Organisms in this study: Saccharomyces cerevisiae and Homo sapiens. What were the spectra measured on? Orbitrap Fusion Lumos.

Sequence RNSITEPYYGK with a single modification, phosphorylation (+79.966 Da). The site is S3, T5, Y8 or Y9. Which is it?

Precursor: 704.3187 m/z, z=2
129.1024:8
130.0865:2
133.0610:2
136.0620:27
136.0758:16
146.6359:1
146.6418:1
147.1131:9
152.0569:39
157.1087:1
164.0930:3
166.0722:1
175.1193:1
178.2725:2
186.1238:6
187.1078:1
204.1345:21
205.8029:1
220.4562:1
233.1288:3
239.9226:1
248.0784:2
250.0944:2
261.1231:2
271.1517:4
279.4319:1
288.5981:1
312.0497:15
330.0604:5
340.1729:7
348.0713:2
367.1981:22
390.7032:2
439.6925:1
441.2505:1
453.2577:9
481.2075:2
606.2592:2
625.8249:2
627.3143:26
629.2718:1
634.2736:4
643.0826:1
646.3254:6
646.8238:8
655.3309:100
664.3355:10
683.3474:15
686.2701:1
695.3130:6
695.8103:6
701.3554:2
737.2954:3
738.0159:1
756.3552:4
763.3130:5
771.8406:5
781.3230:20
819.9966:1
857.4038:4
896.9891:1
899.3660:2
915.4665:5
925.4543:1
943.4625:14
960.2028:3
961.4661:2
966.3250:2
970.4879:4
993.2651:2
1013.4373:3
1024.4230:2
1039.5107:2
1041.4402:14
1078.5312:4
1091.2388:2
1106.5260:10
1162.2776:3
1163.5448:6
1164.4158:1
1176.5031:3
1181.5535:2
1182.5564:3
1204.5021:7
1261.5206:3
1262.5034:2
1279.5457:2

The modification is located at S3, i.e. RNS(ph)ITEPYYGK. Placement on S3 fits y7 at 857.4038 and y8 at 970.4879; placement on T5 does not. What is seen for y5 at 627.3143, b6 at 781.3230 and y8 at 970.4879 fits S3 and does not fit Y8. S3 fits y3 at 367.1981, y5 at 627.3143 and b6 at 781.3230; the alternative, Y9, fails to.

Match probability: 0.99
Matched peaks: 129.1024: y1-H2O, 130.0865: y1-NH3, 136.0758: immonium Y, 147.1131: y1, 186.1238: y2-H2O, 187.1078: y2-NH3, 204.1345: y2, 233.1288: internal PY-CO, 261.1231: internal PY, 271.1517: b2, 340.1729: b3-H3PO4, 367.1981: y3, 390.7032: b7-H3PO4++, 439.6925: b7++, 453.2577: b4-H3PO4, 481.2075: internal PYYG, 627.3143: y5, 634.2736: b5-H2O, 655.3309: precursor-H3PO4++, 683.3474: b6-H3PO4, 695.3130: precursor-H2O++, 695.8103: precursor-NH3++, 756.3552: y6, 763.3130: b6-H2O, 781.3230: b6, 857.4038: y7, 943.4625: b8-H3PO4, 970.4879: y8, 1013.4373: a8, 1024.4230: b8-NH3, 1039.5107: y9-H3PO4, 1041.4402: b8, 1106.5260: b9-H3PO4, 1163.5448: b10-H3PO4, 1176.5031: a9, 1204.5021: b9, 1261.5206: b10, 1262.5034: b10 M+1